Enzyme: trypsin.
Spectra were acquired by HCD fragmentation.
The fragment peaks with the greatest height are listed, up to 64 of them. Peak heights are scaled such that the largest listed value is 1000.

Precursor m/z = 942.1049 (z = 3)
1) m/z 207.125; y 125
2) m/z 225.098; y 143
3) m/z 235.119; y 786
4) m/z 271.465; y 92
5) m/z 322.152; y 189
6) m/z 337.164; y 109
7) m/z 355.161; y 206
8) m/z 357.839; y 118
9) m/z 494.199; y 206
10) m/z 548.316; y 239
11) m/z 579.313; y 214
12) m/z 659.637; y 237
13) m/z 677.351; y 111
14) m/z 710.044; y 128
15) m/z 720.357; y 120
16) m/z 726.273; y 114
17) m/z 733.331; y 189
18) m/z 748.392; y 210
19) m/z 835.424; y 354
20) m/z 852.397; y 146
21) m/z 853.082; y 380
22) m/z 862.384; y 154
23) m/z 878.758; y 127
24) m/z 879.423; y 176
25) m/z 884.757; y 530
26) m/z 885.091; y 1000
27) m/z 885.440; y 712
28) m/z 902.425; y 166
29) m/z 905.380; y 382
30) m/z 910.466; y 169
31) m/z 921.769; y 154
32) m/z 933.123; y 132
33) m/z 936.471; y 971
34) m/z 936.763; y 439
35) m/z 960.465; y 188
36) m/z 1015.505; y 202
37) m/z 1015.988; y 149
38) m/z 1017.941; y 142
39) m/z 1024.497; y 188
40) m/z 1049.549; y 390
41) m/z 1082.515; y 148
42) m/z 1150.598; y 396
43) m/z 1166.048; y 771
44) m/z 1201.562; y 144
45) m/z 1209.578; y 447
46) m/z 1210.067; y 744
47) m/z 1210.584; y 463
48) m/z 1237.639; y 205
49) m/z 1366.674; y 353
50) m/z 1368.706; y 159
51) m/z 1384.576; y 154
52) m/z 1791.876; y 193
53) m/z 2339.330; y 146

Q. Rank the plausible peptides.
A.
  (+43.01)-EPHSPADQPEQQAESTLTSAETRGSK - 0.99

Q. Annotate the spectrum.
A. y5 (548.32), y6 +E (677.35), y7 +A (748.39), y8 +S (835.42), y9 +T (936.47), y10 +L (1049.55), y11 +T (1150.60), y12 +S (1237.64), y13 +E (1366.67), y18++ (960.47), y19++ +Q (1024.50), y22++ +PAD (1166.05), y23++ +S (1209.58), y24+++ +H (852.40), y25+++ +P (884.76), b4 (494.20), b8 (905.38), y19-H2O++ (1015.51), y19-NH3++ (1015.99), int PHS (322.15), int QPE (355.16), y25+++ 13C (885.09)